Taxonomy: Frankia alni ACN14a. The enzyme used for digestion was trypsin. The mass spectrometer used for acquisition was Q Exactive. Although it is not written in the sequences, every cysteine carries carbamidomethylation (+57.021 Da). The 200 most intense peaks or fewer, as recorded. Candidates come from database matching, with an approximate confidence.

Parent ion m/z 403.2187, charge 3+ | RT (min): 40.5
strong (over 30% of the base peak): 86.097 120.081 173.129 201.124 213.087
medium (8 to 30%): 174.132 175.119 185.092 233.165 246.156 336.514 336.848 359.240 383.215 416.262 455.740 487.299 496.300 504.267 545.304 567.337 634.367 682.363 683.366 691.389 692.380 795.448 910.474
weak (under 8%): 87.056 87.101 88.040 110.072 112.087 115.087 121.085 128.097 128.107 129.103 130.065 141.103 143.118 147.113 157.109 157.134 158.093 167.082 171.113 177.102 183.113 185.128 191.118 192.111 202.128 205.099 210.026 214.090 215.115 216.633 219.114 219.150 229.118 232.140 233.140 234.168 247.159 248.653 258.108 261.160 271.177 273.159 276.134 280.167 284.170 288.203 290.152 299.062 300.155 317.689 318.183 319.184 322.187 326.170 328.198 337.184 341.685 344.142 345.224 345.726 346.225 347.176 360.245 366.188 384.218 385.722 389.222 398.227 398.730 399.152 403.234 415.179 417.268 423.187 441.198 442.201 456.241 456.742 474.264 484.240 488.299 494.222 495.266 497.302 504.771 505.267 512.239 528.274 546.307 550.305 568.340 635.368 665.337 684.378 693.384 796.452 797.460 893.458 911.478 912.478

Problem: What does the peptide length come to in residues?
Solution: It contains 11 residues.

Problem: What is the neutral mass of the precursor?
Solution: (m/z − 1.00728) × 3 = 1206.634 Da.

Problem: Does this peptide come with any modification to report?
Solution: No, none.

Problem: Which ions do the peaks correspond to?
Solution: 175.119 -> y1+, 246.156 -> y2+, 383.215 -> y3+, 192.111 -> y3++, 496.300 -> y4+, 248.653 -> y4++, 567.337 -> y5+, 284.170 -> y5++, 682.363 -> y6+, 341.685 -> y6++, 795.448 -> y7+, 398.227 -> y7++, 910.474 -> y8+, 455.740 -> y8++, 504.267 -> y9++, 336.514 -> y9+++, 201.124 -> b2+, 157.109 -> y1-H2O+, 158.093 -> y1-NH3+, 366.188 -> y3-NH3+, 550.305 -> y5-NH3+, 665.337 -> y6-NH3+, 389.222 -> y7-H2O++, 495.266 -> y9-H2O++, 183.113 -> b2-H2O+, 280.167 -> b3-H2O+, 173.129 -> a2+, 157.134 -> int AL-CO, 185.092 -> int PD-CO, 185.128 -> int AL, 213.087 -> int PD, 229.118 -> int DL, 300.155 -> int LDA, 322.187 -> int ALH, 326.170 -> int LPD, 415.179 -> int DLDA, 441.198 -> int PDLD, 512.239 -> int PDLDA, 86.097 -> immonium L/I, 88.040 -> immonium D, 110.072 -> immonium H, 112.087 -> immonium R-NH3, 87.101 -> immonium L/I 13C, 174.132 -> a2+ 13C, 202.128 -> b2+ 13C, 214.090 -> int PD 13C, 247.159 -> y2+ 13C, 336.848 -> y9+++ 13C, 337.184 -> y9+++ 13C2, 384.218 -> y3+ 13C, 398.730 -> y7++ 13C, 442.201 -> int PDLD 13C, 456.241 -> y8++ 13C, 456.742 -> y8++ 13C2, 497.302 -> y4+ 13C, 504.771 -> y9++ 13C, 568.340 -> y5+ 13C, 683.366 -> y6+ 13C, 796.452 -> y7+ 13C, 797.460 -> y7+ 13C2, 911.478 -> y8+ 13C, 912.478 -> y8+ 13C2

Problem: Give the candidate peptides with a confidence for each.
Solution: SLPDLDALHAR
Conf.: very strong